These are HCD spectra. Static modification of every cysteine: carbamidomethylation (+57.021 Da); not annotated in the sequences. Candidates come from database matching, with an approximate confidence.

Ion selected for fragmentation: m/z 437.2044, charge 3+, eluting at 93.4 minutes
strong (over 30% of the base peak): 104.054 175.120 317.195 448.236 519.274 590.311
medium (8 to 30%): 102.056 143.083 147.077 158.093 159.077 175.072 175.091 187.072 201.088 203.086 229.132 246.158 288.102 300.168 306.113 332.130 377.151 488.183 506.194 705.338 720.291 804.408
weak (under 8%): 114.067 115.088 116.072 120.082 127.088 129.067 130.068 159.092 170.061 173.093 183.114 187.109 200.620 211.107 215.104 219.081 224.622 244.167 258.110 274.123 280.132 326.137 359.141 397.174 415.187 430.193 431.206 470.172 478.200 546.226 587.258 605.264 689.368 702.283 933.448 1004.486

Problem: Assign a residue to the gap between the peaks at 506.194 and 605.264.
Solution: That is a gap of 99.070, so it matches valine (V) (residue mass 99.068).

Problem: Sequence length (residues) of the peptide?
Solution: The peptide has 13 residues.

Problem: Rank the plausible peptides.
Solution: SSMAEVDAAMAAR [99%]

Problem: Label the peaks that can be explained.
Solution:
ion	m/z
E immonium	102.06
M immonium	104.05
internal-AA-CO	115.09
internal-AA	143.08
a2	147.08
y1-NH3	158.09
internal-DA-CO	159.08
internal-AE-CO	173.09
b2	175.07
internal-MA-CO	175.09
y1	175.12
internal-DA	187.07
internal-VD-CO	187.11
internal-AE	201.09
internal-MA	203.09
internal-VD	215.10
internal-SM	219.08
y4++	224.62
y2-NH3	229.13
y2	246.16
internal-DAA	258.11
internal-AAM	274.12
b3-H2O	288.10
y3-NH3	300.17
b3	306.11
y3	317.20
internal-MAE	332.13
b4-H2O	359.14
b4	377.15
internal-AEVD	415.19
y4-NH3	431.21
y4	448.24
a5	478.20
b5-H2O	488.18
b5	506.19
y5	519.27
b6-H2O	587.26
y6	590.31
b6	605.26
b7-H2O	702.28
y7	705.34
b7	720.29
y8	804.41
y9	933.45
y10	1004.49

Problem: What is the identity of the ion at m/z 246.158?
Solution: The peak at m/z 246.158 is assigned to y2, which represents the last 2 residues (AR), charge 1+.

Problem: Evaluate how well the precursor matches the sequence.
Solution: Calc. m/z 437.2007, error +8.5 ppm.

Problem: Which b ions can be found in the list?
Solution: b2, b3, b4, b5, b6 and b7.